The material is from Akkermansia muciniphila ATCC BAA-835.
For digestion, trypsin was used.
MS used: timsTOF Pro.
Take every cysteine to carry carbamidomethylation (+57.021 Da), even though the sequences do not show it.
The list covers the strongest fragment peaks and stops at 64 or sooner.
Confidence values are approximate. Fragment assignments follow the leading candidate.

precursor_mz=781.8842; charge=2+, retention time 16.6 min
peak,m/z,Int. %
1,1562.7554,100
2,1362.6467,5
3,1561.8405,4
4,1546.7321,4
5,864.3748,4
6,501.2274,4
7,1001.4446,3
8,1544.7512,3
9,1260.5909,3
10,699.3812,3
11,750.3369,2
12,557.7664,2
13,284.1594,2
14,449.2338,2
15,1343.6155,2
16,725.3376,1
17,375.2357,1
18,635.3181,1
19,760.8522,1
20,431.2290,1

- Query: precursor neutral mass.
  It comes to 1561.754 Da, via (m/z − 1.00728) × 2.

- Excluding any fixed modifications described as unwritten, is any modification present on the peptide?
  No modifications to list.

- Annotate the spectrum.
  b3-H2O 284.1594
y3 375.2357
b4-H2O 431.2290
b4 449.2338
y8++ 501.2274
y9++ 557.7664
y5 635.3181
b6 699.3812
y12++ 725.3376
y6 750.3369
y7 864.3748
y8 1001.4446
y11 1362.6467
precursor 1562.7554

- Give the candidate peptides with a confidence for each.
  LSTFLHNDMESLR [confident, 99%]

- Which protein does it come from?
  8-amino-7-oxononanoate synthase (Amuc_1393, B2UKU4), residues 145 to 157.

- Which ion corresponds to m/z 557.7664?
  Ion y9++ is the peak at m/z 557.7664: the last 9 residues (LHNDMESLR), charge 2+.

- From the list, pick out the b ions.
  b4 and b6.